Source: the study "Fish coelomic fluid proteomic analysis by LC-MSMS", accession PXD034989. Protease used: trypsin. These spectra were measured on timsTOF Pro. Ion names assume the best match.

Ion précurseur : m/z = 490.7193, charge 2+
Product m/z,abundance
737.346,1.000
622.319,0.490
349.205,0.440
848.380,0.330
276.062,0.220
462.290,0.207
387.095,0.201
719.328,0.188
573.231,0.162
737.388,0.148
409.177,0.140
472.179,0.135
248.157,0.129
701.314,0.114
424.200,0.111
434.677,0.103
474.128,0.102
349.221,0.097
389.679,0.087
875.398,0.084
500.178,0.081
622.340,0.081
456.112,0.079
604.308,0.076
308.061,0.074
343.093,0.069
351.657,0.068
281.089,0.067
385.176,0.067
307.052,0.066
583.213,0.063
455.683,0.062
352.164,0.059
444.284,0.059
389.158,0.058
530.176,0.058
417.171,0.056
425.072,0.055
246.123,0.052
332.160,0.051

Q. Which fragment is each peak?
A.
| m/z | ion |
|---|---|
| 248.157 | y(2) |
| 276.062 | int(DC(cam)) |
| 349.205 | y(3) |
| 424.200 | y(7)-H2O++ |
| 444.284 | y(4)-H2O |
| 462.290 | y(4) |
| 604.308 | y(5)-H2O |
| 622.319 | y(5) |
| 719.328 | y(6)-H2O |
| 737.346 | y(6) |
| 848.380 | y(7)-NH3 |

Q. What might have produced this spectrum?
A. DQDC(cam)LTTK
Confidence in the match: 0.99
Competing matches: none close

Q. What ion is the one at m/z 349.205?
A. That peak, m/z 349.205, is y(3): the last 3 residues (TTK), charge 1+.

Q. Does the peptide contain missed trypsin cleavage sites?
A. No.

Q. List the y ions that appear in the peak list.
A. y2, y3, y4, y5 and y6.